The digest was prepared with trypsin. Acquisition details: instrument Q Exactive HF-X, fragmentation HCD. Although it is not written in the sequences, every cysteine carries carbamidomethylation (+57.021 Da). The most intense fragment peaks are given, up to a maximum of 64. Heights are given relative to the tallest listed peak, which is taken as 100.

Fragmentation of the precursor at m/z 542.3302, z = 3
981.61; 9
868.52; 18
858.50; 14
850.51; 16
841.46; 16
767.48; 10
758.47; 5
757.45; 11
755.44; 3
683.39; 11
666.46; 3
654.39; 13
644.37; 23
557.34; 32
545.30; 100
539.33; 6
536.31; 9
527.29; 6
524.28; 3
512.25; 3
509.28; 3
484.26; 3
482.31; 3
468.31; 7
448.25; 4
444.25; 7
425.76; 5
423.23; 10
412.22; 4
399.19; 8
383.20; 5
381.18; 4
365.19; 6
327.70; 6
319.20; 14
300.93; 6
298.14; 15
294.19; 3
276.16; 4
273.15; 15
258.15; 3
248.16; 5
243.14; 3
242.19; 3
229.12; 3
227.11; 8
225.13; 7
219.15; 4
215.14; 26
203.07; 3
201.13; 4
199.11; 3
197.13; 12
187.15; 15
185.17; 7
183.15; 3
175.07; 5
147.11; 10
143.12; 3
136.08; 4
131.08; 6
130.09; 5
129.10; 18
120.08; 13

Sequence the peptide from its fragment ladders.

A precursor at m/z 542.3302 with charge 3+ means a neutral mass of 1623.969 Da.

Take water plus a proton (19.018) as the start and read the y series from the C-terminus:
y1 147.11: +128.09 = K
y2 248.16: +101.05 = T
y3 319.20: +71.04 = A
y4 448.25: +129.05 = E
y5 545.30: +97.05 = P
y6 644.37: +99.07 = V
y7 757.45: +113.08 = L/I
y8 858.50: +101.05 = T
Delta (MH+ - last y): 766.48 = an unassigned stretch

Take a proton (1.007) as the start and read the b series from the N-terminus:
b2 203.07: +202.06 = a gap, perhaps A + M, or D + S
b4 444.25: +241.18 = a gap, perhaps K + L/I
b5 557.34: +113.09 = L/I
b6 654.39: +97.05 = P
b7 767.48: +113.09 = L/I
b8 868.52: +101.04 = T
b9 981.61: +113.09 = L/I

Together the steps give {202.06}{241.18}LPLTLVPEATK, with each open stretch written as its mass. Leu and Ile weigh the same, so both are written L.

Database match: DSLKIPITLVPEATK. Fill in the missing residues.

202.06: DS, 202.059 by calculation
241.18: LK, 241.179 by calculation
Its calculated mass is 1623.945 Da, and the precursor gives 1623.969.

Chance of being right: 99%
Assigned peaks: y1-H2O+ (129.10); y1-NH3+ (130.09); y1+ (147.11); a2+ (175.07); int(IT-CO) (187.15); int(VP) (197.13); int(PE-CO) (199.11); int(SL) (201.13); b2+ (203.07); int(IT) (215.14); int(PE) (227.11); int(LK) (242.19); y2+ (248.16); y5++ (273.15); b3-H2O+ (298.14); y3+ (319.20); b6++ (327.70); int(PEAT) (399.19); b8-H2O++ (425.76); b4+ (444.25); y4+ (448.25); b9-H2O++ (482.31); y5-H2O+ (527.29); b5-H2O+ (539.33); y5+ (545.30); b5+ (557.34); y6+ (644.37); b6+ (654.39); y7+ (757.45); b7+ (767.48); b8-H2O+ (850.51); y8+ (858.50); b8+ (868.52); b9+ (981.61)
Probable second peptide in the scan: ELGTFLFEK [z=2] - b2+ (243.14); y2+ (276.16); y3+ (423.23); y4+ (536.31); y5+ (683.39); y7+ (841.46)